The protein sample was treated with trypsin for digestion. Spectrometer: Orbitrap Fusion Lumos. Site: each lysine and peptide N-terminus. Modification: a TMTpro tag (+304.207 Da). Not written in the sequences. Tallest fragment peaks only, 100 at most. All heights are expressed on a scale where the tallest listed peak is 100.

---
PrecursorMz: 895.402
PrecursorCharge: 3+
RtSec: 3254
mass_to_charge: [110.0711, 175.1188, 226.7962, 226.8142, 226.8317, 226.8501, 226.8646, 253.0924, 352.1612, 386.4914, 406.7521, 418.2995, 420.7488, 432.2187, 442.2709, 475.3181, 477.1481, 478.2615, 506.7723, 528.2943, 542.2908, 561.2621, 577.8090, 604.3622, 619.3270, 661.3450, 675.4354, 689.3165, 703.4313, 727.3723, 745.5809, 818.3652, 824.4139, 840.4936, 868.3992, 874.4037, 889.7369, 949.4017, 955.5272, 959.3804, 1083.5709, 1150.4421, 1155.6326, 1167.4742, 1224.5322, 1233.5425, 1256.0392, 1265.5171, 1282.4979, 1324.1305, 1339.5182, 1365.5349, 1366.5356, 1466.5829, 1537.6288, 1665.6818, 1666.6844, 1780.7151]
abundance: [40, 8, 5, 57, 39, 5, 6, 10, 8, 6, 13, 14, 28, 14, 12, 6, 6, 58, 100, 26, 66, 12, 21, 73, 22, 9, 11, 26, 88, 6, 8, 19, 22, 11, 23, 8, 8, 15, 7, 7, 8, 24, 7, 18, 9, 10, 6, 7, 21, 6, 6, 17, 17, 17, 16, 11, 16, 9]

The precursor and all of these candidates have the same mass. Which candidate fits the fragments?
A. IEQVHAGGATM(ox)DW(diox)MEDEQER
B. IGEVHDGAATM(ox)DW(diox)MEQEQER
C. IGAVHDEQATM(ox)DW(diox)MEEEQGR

IGEVHDGAATM(ox)DW(diox)MEQEQER, candidate B. b and y ion matches: 4 for A, 20 for B and 4 for C.

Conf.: probable
Peak assignments:
175.1188  y1
432.2187  y3
561.2621  y4
689.3165  y5
818.3652  y6
949.4017  y7
1167.4742  y8
1282.4979  y9
418.2995  b1
475.3181  b2
604.3622  b3
703.4313  b4
840.4936  b5
420.7488  b5++
478.2615  b6++
506.7723  b7++
1083.5709  b8
542.2908  b8++
577.8090  b9++
868.3992  b13++
1150.4421  y8-NH3
1365.5349  y10-CH4SO
1466.5829  y11-CH4SO
1537.6288  y12-CH4SO
1665.6818  y14-CH4SO
1780.7151  y15-CH4SO
619.3270  b10-H2O++
675.4354  a4
253.0924  internal HD
352.1612  internal VHD
110.0711  H immonium
1366.5356  y10-CH4SO isotope
1666.6844  y14-CH4SO isotope